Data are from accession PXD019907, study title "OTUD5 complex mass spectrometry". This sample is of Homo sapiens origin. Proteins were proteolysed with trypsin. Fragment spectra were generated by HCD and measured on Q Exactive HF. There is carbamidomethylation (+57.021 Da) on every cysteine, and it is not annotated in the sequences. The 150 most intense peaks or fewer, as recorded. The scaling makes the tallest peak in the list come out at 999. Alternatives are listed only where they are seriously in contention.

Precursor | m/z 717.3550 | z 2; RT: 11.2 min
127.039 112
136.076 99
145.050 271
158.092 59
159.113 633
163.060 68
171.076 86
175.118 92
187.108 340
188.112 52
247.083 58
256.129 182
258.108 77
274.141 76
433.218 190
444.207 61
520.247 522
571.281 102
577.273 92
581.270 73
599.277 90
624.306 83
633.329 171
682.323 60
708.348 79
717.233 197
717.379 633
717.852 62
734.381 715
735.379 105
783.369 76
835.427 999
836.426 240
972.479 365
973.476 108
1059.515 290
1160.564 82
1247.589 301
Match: SVSTSHTTISGGGSR (99%)
Mods: none
Formula: C56H96N20O24
Precursor mass error: +3.4 ppm
Explained intensity: 78%
Observed mass: 1432.695 Da
Order not shown by the fragments: S1-V2, G11-S14
Marked peaks: 835.427: y9 | 734.381: y8 | 159.113: a2 | 520.247: y6 | 972.479: y10 | 187.108: b2 | 1247.589: y13 | 1059.515: y11 | 836.426: y9 isotope | 433.218: y5 | 256.129: b3-H2O | 633.329: y7 | 973.476: y10 isotope | 735.379: y8 isotope | 571.281: a6 | 175.118: y1 | 599.277: b6 | 624.306: y13++ | 1160.564: y12 | 708.348: prec-H2O++ | 274.141: b3 | 783.369: b8-H2O | 581.270: b6-H2O | 444.207: b5-H2O | 682.323: b7-H2O | 158.092: y1-NH3 | 188.112: b2 isotope